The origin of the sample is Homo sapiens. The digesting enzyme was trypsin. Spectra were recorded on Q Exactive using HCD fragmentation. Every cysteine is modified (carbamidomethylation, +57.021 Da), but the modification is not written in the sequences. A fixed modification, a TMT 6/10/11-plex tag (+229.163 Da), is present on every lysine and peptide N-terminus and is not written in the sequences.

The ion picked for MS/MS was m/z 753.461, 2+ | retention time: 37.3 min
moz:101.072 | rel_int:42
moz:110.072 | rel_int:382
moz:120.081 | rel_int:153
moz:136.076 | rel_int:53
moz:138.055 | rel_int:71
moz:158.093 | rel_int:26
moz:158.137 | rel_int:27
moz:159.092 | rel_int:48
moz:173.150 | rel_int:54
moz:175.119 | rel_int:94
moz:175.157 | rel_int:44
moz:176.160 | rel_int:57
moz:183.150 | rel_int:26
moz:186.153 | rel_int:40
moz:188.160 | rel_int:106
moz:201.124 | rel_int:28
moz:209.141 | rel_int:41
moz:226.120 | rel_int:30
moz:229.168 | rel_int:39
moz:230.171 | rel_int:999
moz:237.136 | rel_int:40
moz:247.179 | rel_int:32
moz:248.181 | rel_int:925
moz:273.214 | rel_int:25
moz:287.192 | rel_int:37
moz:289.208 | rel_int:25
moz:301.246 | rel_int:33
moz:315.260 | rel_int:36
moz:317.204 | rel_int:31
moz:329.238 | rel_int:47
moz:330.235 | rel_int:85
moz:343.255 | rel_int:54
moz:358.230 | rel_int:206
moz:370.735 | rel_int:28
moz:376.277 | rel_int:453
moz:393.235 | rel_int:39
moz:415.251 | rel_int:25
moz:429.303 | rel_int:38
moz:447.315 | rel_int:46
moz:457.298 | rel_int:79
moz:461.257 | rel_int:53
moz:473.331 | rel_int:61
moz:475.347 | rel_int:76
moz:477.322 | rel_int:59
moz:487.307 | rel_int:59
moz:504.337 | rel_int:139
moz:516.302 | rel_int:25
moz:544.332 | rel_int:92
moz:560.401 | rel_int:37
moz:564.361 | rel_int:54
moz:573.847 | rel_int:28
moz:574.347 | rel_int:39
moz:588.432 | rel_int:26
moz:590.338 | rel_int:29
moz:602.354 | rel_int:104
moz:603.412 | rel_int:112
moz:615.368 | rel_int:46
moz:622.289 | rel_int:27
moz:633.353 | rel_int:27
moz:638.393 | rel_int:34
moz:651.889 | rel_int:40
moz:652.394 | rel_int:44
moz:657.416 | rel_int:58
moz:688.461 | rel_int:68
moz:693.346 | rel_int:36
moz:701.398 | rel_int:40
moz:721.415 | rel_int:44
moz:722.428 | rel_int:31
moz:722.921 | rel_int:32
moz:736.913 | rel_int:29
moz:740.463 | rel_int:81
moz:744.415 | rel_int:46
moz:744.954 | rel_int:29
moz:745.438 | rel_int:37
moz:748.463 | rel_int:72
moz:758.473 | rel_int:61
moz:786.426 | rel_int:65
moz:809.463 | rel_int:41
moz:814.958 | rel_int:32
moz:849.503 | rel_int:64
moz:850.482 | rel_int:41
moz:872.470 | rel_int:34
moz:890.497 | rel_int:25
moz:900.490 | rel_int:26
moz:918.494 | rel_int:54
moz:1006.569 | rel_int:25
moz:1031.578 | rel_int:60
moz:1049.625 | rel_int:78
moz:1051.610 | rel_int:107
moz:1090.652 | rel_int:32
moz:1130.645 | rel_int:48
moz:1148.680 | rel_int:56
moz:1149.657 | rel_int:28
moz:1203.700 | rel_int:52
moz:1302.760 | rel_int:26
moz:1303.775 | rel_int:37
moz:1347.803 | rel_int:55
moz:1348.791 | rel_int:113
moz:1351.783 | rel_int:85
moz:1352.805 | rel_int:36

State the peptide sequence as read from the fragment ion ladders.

With m/z 753.461 and charge 2+, the precursor has a neutral mass of 1504.907 Da.

The y ladder begins at 19.018 (water plus a proton) and is read from the C-terminus:
y1 376.277: +357.259 = K(+229.16)
y2 475.347: +99.070 = V
y3 588.432: +113.085 = L/I
y4 748.463: +160.031 = C(+57.02)
y5 849.503: +101.040 = T
y7 1049.625: +200.122 = maybe L/I + S, or T + V; order not shown
y8 1148.680: +99.055 = V
Gap from the last y ion to MH+: 357.23 = Q with the terminal +229.16

With a proton (1.007) as the starting point, the b ladder from the N-terminus reads:
b1 358.230: +357.223 = Q with the terminal +229.16
b2 457.298: +99.068 = V
b3 544.332: +87.034 = S
b4 657.416: +113.084 = L/I
b5 758.473: +101.057 = T
b6 918.494: +160.021 = C(+57.02)
b7 1031.578: +113.084 = L/I
b8 1130.645: +99.067 = V
What is left from the last b ion to MH+ less water: 357.26 = K(+229.16)

Assigned peptide QVSLTCLVK, theoretical mass 1504.905 Da. The masses do not tell L from I, so that choice is not read from the ladders.

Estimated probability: 99%
Fragment annotation: 101.072 immonium Q | 230.171 whole tag | 330.235 a1 | 358.230 b1 | 376.277 y1 | 429.303 a2 | 457.298 b2 | 475.347 y2 | 544.332 b3 | 588.432 y3 | 657.416 b4 | 740.463 b5-18 | 744.954 precursor-17^2 | 748.463 y4 | 758.473 b5 | 849.503 y5 | 890.497 a6 | 900.490 b6-18 | 918.494 b6 | 1031.578 b7 | 1049.625 y7 | 1130.645 b8 | 1148.680 y8